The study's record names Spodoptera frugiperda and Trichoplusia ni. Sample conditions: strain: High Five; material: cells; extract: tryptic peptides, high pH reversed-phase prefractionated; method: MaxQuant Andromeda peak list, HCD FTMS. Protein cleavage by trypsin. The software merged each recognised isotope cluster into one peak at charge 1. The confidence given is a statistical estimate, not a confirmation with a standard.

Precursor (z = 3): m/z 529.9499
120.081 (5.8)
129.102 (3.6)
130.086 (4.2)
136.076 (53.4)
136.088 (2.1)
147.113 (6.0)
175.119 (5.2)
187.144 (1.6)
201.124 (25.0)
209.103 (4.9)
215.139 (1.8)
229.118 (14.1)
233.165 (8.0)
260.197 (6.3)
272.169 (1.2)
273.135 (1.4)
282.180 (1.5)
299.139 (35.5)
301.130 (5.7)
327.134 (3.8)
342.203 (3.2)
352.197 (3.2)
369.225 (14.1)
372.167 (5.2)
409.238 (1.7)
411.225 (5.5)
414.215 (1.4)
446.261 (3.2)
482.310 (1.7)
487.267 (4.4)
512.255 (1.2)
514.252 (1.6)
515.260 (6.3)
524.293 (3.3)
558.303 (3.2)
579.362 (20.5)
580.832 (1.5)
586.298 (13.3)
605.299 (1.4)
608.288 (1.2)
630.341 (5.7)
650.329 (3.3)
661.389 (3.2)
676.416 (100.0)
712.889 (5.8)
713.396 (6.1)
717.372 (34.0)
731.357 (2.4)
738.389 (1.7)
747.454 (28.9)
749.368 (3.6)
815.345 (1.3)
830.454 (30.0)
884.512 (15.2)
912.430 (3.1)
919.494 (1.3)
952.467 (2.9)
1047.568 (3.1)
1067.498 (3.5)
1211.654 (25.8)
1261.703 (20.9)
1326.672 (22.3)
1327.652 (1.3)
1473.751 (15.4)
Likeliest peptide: YYTLYHAPPLPPR 99%
Modified residues: none
Chemical formula: C78H110N18O18
Calculated mass: 1586.8245 Da
Error: +2.1 ppm
Bond coverage: 12 of 12
From protein: Sortilin-related receptor (LOC113495973, A0A7E5VR08)
Position in protein: 1811-1823
Measured neutral mass: 1586.828 Da
Stretches of unproven order: none
Peak assignments:
120.081 (5.8) = n/a
129.102 (3.6) = n/a
130.086 (4.2) = n/a
136.076 (53.4) = imm Y
136.088 (2.1) = n/a
147.113 (6.0) = n/a
175.119 (5.2) = y1
187.144 (1.6) = internal TL-CO
201.124 (25.0) = n/a
209.103 (4.9) = internal HA
215.139 (1.8) = internal TL
229.118 (14.1) = n/a
233.165 (8.0) = n/a
260.197 (6.3) = n/a
272.169 (1.2) = y2
273.135 (1.4) = internal YH-CO
282.180 (1.5) = n/a
299.139 (35.5) = a2
301.130 (5.7) = internal YH
327.134 (3.8) = b2
342.203 (3.2) = n/a
352.197 (3.2) = y3-NH3
369.225 (14.1) = y3
372.167 (5.2) = internal YHA
409.238 (1.7) = n/a
411.225 (5.5) = n/a
414.215 (1.4) = internal LYH
446.261 (3.2) = n/a
482.310 (1.7) = y4
487.267 (4.4) = n/a
512.255 (1.2) = n/a
514.252 (1.6) = n/a
515.260 (6.3) = internal TLYH
524.293 (3.3) = y9++
558.303 (3.2) = n/a
579.362 (20.5) = y5
580.832 (1.5) = y10++
586.298 (13.3) = n/a
605.299 (1.4) = n/a
608.288 (1.2) = n/a
630.341 (5.7) = n/a
650.329 (3.3) = n/a
661.389 (3.2) = n/a
676.416 (100.0) = y6
712.889 (5.8) = y12++
713.396 (6.1) = y12++ 13C
717.372 (34.0) = n/a
731.357 (2.4) = n/a
738.389 (1.7) = n/a
747.454 (28.9) = y7
749.368 (3.6) = n/a
815.345 (1.3) = n/a
830.454 (30.0) = n/a
884.512 (15.2) = y8
912.430 (3.1) = b7
919.494 (1.3) = n/a
952.467 (2.9) = n/a
1047.568 (3.1) = y9
1067.498 (3.5) = n/a
1211.654 (25.8) = n/a
1261.703 (20.9) = y11
1326.672 (22.3) = n/a
1327.652 (1.3) = n/a
1473.751 (15.4) = n/a